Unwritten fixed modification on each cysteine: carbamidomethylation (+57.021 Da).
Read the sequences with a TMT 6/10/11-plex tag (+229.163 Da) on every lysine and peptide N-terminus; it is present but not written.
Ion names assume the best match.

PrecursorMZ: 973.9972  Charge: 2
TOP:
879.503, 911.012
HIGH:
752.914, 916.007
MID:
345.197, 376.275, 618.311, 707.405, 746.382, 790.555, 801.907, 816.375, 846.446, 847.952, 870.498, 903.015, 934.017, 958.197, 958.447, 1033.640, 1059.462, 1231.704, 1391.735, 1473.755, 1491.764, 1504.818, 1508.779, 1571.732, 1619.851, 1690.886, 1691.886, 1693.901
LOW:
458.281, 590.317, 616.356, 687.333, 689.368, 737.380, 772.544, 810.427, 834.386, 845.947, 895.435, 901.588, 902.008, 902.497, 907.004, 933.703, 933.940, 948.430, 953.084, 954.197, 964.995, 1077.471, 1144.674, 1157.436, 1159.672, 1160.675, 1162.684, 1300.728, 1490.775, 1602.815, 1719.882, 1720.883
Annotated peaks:
| m/z | ion |
|---|---|
| 345.20 | b1 |
| 376.28 | y1 |
| 458.28 | b2 |
| 590.32 | a3 |
| 616.36 | y7-98^2 |
| 618.31 | b3 |
| 687.33 | b4-98 |
| 737.38 | b9-98^2 |
| 752.91 | y9-98^2 |
| 772.54 | y3-18 |
| 790.56 | y3 |
| 801.91 | y9^2 |
| 816.38 | b5-98 |
| 901.59 | y4-18 |
| 965.00 | precursor-18^2 |
| 1033.64 | y5 |
| 1059.46 | b7-98 |
| 1144.67 | y6-18 |
| 1157.44 | b7 |
| 1162.68 | y6 |
| 1231.70 | y7-98 |
| 1391.74 | y8-98 |
| 1504.82 | y9-98 |
Interpretation: DICS[Phospho]ENEGKK 99%
Modifications: phosphorylation on S4; Monoisotopic mass: 1945.9789 Da; Precursor error: +0.5 ppm; Share of listed intensity explained: 28%; Backbone bonds with an ion: 7 of 9; Protein match: Hexose transporter 1 (HT1, Q7KWJ5); Residues: 7-16; Organism: Plasmodium falciparum; Measured neutral mass: 1945.980 Da; Order not fixed by the main ion series: N6-E7, G8-K9

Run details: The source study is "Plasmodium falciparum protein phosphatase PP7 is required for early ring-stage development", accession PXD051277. Biological source: Plasmodium falciparum 3D7. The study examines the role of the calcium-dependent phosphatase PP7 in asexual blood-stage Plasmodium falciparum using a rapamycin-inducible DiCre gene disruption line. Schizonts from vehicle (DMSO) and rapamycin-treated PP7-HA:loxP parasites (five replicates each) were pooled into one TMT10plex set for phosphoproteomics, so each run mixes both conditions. The protease here was trypsin. Acquired on Orbitrap Eclipse with CID.